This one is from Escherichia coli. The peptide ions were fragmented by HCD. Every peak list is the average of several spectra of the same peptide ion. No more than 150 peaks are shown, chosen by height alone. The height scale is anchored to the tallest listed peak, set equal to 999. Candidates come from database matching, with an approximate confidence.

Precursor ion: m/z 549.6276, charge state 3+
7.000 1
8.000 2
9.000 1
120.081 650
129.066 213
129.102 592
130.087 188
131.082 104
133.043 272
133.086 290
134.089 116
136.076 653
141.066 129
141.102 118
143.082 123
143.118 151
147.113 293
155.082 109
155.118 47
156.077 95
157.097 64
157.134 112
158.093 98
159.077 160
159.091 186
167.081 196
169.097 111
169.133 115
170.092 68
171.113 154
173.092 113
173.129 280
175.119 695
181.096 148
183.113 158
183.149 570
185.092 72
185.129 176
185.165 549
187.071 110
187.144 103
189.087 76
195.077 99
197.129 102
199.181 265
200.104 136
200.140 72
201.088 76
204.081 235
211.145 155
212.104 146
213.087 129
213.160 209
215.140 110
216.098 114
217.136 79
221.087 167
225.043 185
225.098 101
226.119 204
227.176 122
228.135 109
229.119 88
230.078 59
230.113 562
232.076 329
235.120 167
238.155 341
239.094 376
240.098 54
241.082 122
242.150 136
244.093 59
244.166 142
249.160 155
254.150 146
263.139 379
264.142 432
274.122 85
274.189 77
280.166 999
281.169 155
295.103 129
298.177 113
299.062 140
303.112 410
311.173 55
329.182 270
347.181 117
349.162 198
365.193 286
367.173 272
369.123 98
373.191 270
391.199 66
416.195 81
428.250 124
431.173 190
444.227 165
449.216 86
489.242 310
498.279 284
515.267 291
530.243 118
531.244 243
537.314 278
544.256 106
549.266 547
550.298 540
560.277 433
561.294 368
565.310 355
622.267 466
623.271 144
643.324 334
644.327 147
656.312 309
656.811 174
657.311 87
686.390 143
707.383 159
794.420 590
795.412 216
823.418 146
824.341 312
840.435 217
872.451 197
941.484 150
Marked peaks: 133.043 C(cam) immonium; 185.165 a2; 212.104 y2-H2O; 213.087 y2-NH3; 213.160 b2; 230.113 y2; 349.162 y3-H2O; 367.173 y3; 373.191 b3; 444.227 b4; 449.216 y4-NH3; 515.267 b5; 643.324 b6; 644.327 b6 isotope; 707.383 y6; 794.420 y7; 795.412 y7 isotope
Interpretation: VLC[Carbamidomethyl]AAQPLSIQVHPN, highly likely
Mods: carbamidomethylation on C3
Calculated mass: 1645.8610 Da
Cleavages seen: 9 of 14
Protein match: Mannose-6-phosphate isomerase (manA, P00946)
Position in protein: 87-101
Species: Escherichia coli